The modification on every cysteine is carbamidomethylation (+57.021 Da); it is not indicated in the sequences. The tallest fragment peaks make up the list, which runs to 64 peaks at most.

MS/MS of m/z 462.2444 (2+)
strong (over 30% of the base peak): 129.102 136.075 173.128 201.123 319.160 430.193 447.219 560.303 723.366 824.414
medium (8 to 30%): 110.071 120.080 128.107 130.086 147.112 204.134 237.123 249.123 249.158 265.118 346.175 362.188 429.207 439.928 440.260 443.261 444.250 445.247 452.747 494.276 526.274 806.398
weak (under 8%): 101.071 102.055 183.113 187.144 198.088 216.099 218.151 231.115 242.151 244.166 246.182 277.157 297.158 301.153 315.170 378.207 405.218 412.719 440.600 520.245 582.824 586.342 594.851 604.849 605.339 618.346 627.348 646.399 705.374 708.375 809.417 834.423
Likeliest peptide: VTYLQN[+0.9840]GK
Confidence: 99%
Runners-up: none
Modifications: deamidation on N6 | Formula: C41H66N10O14 | Calculated mass: 922.4760 Da | Matched intensity: 69% | Backbone bonds with an ion: 7 of 7 | Stretches of unproven order: none
Peak assignments:
- 147.11: y1 +K
- 204.13: y2 +G
- 319.16: y3 +N[+0.9840]
- 447.22: y4 +Q
- 560.30: y5 +L
- 723.37: y6 +Y
- 362.19: y6^2
- 824.41: y7 +T
- 201.12: b2 +VT
- 129.10: y1-H2O
- 130.09: y1-NH3
- 301.15: y3-H2O
- 429.21: y4-H2O
- 430.19: y4-NH3
- 806.40: y7-H2O
- 183.11: b2-H2O
- 346.18: b3-H2O
- 173.13: a2
- 237.12: int TY-CO
- 242.15: int LQ
- 265.12: int TY
- 101.07: immonium Q
- 136.08: immonium Y

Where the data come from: Taxonomy: Homo sapiens. Proteolysis was carried out with trypsin. The fragmentation method was HCD.